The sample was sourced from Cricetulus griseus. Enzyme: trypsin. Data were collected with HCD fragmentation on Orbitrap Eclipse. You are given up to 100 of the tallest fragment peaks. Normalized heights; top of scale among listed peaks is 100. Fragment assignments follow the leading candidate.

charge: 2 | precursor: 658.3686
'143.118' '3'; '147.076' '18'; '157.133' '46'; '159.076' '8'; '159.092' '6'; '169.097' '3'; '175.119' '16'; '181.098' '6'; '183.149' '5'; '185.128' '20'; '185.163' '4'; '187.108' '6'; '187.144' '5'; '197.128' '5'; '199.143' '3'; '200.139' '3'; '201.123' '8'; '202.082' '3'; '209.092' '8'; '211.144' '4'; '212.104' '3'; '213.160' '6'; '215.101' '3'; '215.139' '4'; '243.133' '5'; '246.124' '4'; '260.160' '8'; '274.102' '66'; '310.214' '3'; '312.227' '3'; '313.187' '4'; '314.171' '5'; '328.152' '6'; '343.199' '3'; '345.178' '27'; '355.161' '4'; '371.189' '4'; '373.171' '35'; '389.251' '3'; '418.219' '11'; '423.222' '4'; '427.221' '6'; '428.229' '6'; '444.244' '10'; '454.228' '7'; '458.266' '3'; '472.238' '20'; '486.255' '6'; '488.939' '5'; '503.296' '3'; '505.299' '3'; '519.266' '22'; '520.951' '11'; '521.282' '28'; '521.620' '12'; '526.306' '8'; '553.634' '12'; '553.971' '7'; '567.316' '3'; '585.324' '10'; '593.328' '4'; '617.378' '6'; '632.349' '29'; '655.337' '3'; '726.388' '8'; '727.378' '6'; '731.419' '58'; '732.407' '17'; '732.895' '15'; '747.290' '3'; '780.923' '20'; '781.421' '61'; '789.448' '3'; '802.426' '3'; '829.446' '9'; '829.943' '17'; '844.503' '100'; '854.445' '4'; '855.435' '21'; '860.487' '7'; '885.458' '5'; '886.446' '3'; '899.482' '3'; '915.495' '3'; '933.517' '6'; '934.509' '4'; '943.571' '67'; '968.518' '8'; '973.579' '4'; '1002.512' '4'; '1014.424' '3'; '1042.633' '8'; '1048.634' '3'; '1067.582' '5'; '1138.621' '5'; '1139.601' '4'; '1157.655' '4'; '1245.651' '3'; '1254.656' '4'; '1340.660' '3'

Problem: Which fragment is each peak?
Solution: 159.076 (b2); 159.092 (imm W); 175.119 (y1); 185.163 (int(VI-CO)); 187.108 (int(DV-CO)); 187.144 (int(LT-CO)); 197.128 (int(LT-H2O)); 199.143 (int(VV)); 213.160 (int(VI)); 215.101 (int(DV)); 215.139 (int(LT)); 274.102 (b3); 312.227 (int(VVI)); 314.171 (int(DVV)); 345.178 (a4); 355.161 (b4-H2O); 371.189 (int(GDVV)); 373.171 (b4); 418.219 (y3); 444.244 (a5); 454.228 (b5-H2O); 472.238 (b5); 519.266 (y4); 567.316 (b6-H2O); 585.324 (b6); 632.349 (y5); 731.419 (y6); 844.503 (y7); 943.571 (y8); 1042.633 (y9); 1157.655 (y10)

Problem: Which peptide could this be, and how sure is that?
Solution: TGDVVIVLTGWR
Match confidence: 99%

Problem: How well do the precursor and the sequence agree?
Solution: Expected m/z 658.3721; deviation -5.3 ppm.

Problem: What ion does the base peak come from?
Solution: m/z 844.503 = y7; the last 7 residues (IVLTGWR), charge 1+.

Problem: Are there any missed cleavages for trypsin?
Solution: No site was missed.